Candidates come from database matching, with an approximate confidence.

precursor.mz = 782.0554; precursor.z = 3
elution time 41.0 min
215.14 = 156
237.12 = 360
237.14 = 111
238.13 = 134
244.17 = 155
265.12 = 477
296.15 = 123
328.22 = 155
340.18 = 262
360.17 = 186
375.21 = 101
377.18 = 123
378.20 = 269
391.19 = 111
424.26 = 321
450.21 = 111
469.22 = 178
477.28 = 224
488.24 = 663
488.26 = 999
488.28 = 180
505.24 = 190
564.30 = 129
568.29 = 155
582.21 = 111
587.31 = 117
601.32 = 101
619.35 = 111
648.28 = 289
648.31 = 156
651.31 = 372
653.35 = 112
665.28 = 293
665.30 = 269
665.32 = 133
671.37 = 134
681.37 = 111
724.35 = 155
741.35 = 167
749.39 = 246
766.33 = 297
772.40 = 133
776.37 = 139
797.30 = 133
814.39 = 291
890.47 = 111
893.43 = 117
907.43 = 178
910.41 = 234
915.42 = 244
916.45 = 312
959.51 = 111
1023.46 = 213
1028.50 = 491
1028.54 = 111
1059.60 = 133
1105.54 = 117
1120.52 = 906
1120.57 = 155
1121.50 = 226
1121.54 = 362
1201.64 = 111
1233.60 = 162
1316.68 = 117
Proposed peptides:
- TYLVSGQPLEEVITYYPPM[Oxidation]K | fairly high
Modifications: oxidation on M19 | Molecular formula: C109H166N22O33S | Precursor error: -11.3 ppm | Explained intensity: 31% | Cleavages seen: 10 of 19 | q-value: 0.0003
Annotation:
a2: 237.12
b2: 265.12
b3: 378.20
y4-CH4SO: 424.26
y4: 488.26
b5: 564.30
y5: 651.31
b7: 749.39
y6: 814.39
y7: 915.42
b9: 959.51
y8: 1028.50
b12: 1316.68

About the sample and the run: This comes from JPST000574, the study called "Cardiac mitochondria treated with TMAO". The sample analysed here came from Mus musculus. Sample details: run type: fraction series; material: cardiac mitochondria; extract: SDS-PAGE in-gel tryptic digest. The protein sample was treated with trypsin for digestion. The peptides were measured on TripleTOF 5600.